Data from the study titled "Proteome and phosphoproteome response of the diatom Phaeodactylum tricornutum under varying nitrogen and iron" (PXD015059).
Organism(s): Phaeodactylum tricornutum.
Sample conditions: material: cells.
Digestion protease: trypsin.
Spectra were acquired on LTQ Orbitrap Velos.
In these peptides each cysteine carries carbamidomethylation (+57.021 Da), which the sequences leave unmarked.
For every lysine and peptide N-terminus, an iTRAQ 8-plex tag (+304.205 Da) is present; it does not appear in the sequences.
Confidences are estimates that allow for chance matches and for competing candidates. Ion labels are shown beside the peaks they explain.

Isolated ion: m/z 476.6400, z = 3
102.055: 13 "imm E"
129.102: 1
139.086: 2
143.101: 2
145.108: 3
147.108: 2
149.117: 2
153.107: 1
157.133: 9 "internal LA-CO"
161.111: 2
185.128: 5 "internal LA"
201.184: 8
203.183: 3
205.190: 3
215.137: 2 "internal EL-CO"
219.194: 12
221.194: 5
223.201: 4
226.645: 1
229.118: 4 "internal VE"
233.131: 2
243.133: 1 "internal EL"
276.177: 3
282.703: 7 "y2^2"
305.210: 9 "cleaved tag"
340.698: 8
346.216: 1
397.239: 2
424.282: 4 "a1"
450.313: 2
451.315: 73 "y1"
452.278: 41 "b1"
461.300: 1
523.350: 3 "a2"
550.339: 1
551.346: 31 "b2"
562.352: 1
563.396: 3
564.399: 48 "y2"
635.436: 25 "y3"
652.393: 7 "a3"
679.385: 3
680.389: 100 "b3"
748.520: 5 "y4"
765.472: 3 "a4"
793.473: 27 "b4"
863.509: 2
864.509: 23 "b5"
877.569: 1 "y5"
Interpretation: FVELALK
P(correct): 99%
Mods: only the fixed ones
Theoretical neutral mass: 1426.9009 Da
Precursor mass error: -1.9 ppm
Share of listed intensity explained: 84%
Bonds covered: 6 of 6
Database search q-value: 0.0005
Organism: Phaeodactylum tricornutum